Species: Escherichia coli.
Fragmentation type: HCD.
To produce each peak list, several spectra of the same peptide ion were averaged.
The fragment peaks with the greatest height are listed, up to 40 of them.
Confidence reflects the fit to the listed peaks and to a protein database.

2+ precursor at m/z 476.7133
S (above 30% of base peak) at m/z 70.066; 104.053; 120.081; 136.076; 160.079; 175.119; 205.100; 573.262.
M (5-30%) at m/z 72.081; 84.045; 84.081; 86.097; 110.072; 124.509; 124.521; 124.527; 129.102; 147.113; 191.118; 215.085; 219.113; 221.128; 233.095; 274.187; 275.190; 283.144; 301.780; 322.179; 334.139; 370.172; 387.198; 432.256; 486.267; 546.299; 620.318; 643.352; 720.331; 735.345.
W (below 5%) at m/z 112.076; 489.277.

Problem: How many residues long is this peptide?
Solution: Peptide length = 8 residues.

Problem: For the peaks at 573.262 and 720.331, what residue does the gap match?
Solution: With a residue mass of 147.068, phenylalanine (F) matches the gap of 147.069.

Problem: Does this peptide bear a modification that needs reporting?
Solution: No reportable modification.

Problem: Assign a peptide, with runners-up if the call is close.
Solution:
* MTFGEPDR (firm, 99%)

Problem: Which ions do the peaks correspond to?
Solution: 175.119 [y1], 387.198 [y3], 573.262 [y5], 720.331 [y6], 233.095 [b2], 370.172 [y3-NH3], 215.085 [b2-H2O], 205.100 [a2], 334.139 [internal FGE], 70.066 [immonium P], 84.045 [immonium E-H2O], 104.053 [immonium M], 120.081 [immonium F]

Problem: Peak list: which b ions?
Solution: b2.

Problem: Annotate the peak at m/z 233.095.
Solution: m/z 233.095 is b2: the first 2 residues (MT), charge 1+.